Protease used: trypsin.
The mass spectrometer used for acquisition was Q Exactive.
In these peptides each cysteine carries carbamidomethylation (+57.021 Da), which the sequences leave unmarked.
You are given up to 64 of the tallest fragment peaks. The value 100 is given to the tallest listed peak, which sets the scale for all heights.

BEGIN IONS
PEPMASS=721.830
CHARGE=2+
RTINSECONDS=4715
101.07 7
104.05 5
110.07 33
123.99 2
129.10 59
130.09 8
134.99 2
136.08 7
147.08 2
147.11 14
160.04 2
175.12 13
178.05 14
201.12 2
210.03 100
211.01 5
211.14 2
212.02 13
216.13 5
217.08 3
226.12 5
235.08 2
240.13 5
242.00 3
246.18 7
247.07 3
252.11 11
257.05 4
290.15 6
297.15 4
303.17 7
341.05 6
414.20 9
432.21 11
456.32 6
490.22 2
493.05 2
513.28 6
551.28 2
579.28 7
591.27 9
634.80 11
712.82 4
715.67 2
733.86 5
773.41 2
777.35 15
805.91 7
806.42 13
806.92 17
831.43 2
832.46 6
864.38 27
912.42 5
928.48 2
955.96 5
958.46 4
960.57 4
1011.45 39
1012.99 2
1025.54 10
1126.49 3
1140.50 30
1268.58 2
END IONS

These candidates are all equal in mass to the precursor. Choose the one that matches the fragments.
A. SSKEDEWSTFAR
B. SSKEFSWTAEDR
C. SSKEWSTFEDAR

Candidate B. Matched fragment ions of the b and y series: 7 for A, 13 for B and 8 for C.

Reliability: almost certain
Fragment annotation: 175.12 [y1 +R], 290.15 [y2 +D], 490.22 [y4 +AE], 591.27 [y5 +T], 777.35 [y6 +W], 864.38 [y7 +S], 1011.45 [y8 +F], 1140.50 [y9 +E], 1268.58 [y10 +K], 634.80 [y10²⁺], 303.17 [b3 +SSK], 432.21 [b4 +E], 579.28 [b5 +F], 414.20 [b4-H2O], 147.08 [a2], 551.28 [a5], 712.82 [precursor-H2O²⁺]